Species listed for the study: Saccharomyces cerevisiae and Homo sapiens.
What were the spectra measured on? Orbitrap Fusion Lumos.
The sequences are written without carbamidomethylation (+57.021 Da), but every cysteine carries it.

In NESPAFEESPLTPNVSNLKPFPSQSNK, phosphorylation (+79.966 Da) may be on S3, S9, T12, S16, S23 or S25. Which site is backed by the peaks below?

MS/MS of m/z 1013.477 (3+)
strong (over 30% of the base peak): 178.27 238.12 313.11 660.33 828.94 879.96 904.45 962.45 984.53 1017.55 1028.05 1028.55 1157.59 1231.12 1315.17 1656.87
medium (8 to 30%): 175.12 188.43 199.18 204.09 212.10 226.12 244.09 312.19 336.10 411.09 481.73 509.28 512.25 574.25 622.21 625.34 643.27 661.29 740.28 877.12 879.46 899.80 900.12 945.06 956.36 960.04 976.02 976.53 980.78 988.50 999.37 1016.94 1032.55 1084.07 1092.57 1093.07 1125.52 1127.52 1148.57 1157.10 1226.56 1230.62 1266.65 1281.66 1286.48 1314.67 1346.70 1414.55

Looking at y19++ at 1028.05, y22++ at 1230.62 and y24++ at 1314.67, the match is with S3, not with S9. With the modification on S3 there is a fit to y18++ at 984.53, y19++ at 1028.05 and y22++ at 1230.62; with it on T12 there is not. Supporting ion data: y15++ at 828.94, y18++ at 984.53 and y15 at 1656.87. Fit: S3, not S16. The location is S3: NES[Phospho]PAFEESPLTPNVSNLKPFPSQSNK.

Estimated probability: 0.99
Fragment annotation:
y8: 904.45
y15: 1656.87
y15++: 828.94
y18++: 984.53
y19++ isotope: 1028.55
y22++ isotope: 1231.12
y6: 660.33
y19++: 1028.05
y16++ isotope: 879.96
b3-H3PO4: 313.11
y24++ isotope: 1315.17
y22++: 1230.62
y16++: 879.46
y20++ isotope: 1093.07
y12: 1346.70
y18-NH3++ isotope: 976.53
y9: 1032.55
y24++: 1314.67
y21++: 1157.10
b3: 411.09
internal S[Phospho]PA: 336.10
b2: 244.09
y20++: 1092.57
internal PLT: 312.19
y20-NH3++: 1084.07
internal PAFEE: 574.25
y18-NH3++: 976.02
internal PAFEES: 661.29
y21-NH3++: 1148.57
internal PNVSNL: 625.34
internal PNVSN: 512.25